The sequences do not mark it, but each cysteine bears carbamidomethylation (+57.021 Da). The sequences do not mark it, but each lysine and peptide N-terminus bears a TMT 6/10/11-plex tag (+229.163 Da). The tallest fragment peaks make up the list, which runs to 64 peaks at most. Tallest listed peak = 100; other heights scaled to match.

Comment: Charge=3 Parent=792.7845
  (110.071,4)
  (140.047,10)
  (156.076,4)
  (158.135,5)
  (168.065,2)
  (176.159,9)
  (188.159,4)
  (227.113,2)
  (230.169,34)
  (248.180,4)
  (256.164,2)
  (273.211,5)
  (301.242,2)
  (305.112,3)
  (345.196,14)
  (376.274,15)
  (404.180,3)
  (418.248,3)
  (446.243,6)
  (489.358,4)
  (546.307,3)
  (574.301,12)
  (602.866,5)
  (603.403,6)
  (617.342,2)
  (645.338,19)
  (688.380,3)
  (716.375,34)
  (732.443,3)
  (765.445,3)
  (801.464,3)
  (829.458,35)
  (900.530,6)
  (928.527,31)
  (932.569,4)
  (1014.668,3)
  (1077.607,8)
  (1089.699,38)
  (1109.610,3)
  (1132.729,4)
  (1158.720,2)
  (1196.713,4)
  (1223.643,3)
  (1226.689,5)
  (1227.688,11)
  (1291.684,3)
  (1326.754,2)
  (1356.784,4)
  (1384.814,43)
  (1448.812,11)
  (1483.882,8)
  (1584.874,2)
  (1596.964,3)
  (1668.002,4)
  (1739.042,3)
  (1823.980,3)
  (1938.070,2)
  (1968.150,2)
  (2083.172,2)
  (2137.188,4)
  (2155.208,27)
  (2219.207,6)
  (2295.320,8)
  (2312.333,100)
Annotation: 230.169 [intact tag], 256.164 [int. AAL], 345.196 [b1], 376.274 [y1], 418.248 [a2], 446.243 [b2], 489.358 [y2], 546.307 [a3], 574.301 [b3], 602.866 [y6++], 603.403 [y3], 617.342 [a4], 645.338 [b4], 688.380 [a5], 716.375 [b5], 732.443 [y4], 765.445 [y9-H2O++], 801.464 [a6], 829.458 [b6], 900.530 [a7], 928.527 [b7], 1089.699 [y5], 1223.643 [b10-CH4SO], 1384.814 [y8-CH4SO], 1448.812 [y8], 1483.882 [y9-CH4SO], 1596.964 [y10-CH4SO], 1668.002 [y11-CH4SO], 1739.042 [y12-CH4SO], 1823.980 [b13-CH4SO], 1968.150 [y14-CH4SO]
Ranked matches:
1. DTQAALVPM[+15.9949]DKENIK: high, 99%
Mods: oxidation on M9 | Elemental formula: C95[13C]12H181N22[15N]3O32S | Calculated monoisotopic mass: 2375.3339 Da | Cleavages seen: 13 of 14 | Source protein: VWFA domain-containing protein (NEMVEDRAFT_v1g207953, A7S7E3)

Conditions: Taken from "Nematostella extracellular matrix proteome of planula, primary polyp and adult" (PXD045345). Derived from Nematostella vectensis. Experimental condition: material: decellularized mesoglea (extracellular matrix). Cleaved with trypsin. Note that the instrument was Q Exactive.